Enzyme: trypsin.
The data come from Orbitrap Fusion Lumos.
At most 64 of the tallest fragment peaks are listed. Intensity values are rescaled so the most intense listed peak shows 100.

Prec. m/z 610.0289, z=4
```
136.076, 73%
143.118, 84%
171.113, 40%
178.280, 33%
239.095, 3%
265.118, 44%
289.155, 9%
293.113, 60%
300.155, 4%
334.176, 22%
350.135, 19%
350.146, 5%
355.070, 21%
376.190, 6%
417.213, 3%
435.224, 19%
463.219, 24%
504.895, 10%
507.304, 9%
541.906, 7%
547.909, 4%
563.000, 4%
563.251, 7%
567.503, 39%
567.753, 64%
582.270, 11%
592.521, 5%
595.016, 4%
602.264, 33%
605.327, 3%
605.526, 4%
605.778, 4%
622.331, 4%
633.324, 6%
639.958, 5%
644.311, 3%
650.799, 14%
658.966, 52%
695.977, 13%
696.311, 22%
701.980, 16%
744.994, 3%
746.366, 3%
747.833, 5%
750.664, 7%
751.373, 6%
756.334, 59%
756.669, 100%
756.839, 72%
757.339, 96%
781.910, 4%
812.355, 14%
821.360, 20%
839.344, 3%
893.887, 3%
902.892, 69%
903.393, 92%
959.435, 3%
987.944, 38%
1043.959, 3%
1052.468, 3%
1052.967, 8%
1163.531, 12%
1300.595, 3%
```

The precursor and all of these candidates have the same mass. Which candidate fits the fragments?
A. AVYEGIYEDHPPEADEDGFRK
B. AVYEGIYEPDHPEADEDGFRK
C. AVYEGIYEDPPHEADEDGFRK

B
The matched b and y ions number 23 for A, 25 for B and 23 for C.

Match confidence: near certain, 99%
Interpreted peaks: y4 = 507.30 | y5 = 622.33 | y6 = 751.37 | y6^2 = 376.19 | y10 = 1163.53 | y10^2 = 582.27 | y11 = 1300.60 | y11^2 = 650.80 | y13^2 = 756.84 | y13^3 = 504.90 | y14^2 = 821.36 | y14^3 = 547.91 | y15^2 = 902.89 | y15^3 = 602.26 | y16^2 = 959.44 | y16^3 = 639.96 | y17^2 = 987.94 | y17^3 = 658.97 | y18^2 = 1052.47 | y18^3 = 701.98 | y19^3 = 756.33 | y19^4 = 567.50 | b2 = 171.11 | b3 = 334.18 | b4 = 463.22 | b6 = 633.32 | y13-H2O^2 = 747.83 | y14-H2O^2 = 812.36 | y15-H2O^2 = 893.89 | y18-NH3^2 = 1043.96 | a2 = 143.12 | a4 = 435.22 | a6 = 605.33 | precursor-H2O^4 = 605.53 | precursor-NH3^4 = 605.78 | int. YE-CO = 265.12 | int. YE = 293.11 | int. EGI = 300.16 | int. YEG = 350.14 | int. PDH = 350.15 | immonium Y = 136.08 | y19^4 13C = 567.75 | y19^3 13C = 756.67 | y13^2 13C = 757.34 | y15^2 13C = 903.39